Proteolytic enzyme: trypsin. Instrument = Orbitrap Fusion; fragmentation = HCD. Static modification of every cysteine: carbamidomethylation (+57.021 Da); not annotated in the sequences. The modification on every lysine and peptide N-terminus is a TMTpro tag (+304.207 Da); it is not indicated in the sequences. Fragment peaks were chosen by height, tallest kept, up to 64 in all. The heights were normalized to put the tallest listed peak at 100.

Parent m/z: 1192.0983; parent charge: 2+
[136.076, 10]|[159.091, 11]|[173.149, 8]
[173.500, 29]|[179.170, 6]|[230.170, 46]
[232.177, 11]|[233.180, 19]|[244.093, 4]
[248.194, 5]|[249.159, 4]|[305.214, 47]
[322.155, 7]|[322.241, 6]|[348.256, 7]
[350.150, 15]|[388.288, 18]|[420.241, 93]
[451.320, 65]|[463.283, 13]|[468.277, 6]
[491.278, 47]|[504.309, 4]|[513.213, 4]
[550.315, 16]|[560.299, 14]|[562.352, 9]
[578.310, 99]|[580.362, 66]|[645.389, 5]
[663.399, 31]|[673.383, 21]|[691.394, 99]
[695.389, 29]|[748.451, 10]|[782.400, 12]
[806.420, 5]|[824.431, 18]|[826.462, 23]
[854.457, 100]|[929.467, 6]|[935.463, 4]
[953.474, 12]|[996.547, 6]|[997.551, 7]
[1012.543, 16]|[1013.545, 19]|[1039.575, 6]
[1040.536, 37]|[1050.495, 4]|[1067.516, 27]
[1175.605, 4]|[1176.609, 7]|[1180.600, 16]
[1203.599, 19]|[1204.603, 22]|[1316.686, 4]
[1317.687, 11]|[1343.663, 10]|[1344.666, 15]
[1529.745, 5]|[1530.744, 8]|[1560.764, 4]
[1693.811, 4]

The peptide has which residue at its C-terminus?
Lysine (K).

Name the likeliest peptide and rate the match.
#1 DASLYWYINEEDEK | 99%

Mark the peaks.
136.076 Y immonium, 159.091 W immonium, 244.093 int(NE), 305.214 whole tag, 322.155 int(YW-CO), 350.150 int(YW), 420.241 b1, 451.320 y1, 463.283 a2, 491.278 b2, 513.213 int(YWY), 550.315 a3, 560.299 b3-H2O, 562.352 y2-H2O, 578.310 b3, 580.362 y2, 663.399 a4, 673.383 b4-H2O, 691.394 b4, 695.389 y3, 806.420 y4-H2O, 824.431 y4, 826.462 a5, 854.457 b5, 935.463 y5-H2O, 953.474 y5, 1012.543 a6, 1013.545 a6 isotope, 1040.536 b6, 1050.495 y6-NH3, 1067.516 y6, 1175.605 a7, 1180.600 y7, 1203.599 b7, 1204.603 b7 isotope, 1316.686 b8, 1343.663 y8, 1344.666 y8 isotope, 1529.745 y9, 1530.744 y9 isotope